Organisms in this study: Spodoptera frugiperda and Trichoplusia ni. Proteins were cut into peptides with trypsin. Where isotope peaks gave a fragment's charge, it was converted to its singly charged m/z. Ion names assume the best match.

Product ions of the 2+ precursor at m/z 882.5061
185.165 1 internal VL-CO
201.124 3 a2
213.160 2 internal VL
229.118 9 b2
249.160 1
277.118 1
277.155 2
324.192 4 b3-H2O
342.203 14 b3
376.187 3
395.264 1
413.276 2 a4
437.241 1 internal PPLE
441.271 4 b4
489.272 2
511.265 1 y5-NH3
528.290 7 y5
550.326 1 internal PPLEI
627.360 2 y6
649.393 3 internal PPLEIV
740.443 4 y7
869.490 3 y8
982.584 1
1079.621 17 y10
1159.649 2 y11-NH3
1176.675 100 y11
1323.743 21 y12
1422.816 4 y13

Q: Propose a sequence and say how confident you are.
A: EVLVFPPLEIVPGQAR
Confidence: 0.99

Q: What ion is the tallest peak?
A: The ion y11 accounts for m/z 1176.675: the last 11 residues (PPLEIVPGQAR), charge 1+.

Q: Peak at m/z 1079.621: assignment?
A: m/z: 1079.621 | Ion: y10 | Description: the last 10 residues (PLEIVPGQAR), charge 1+

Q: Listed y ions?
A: y5, y6, y7, y8, y10, y11, y12 and y13.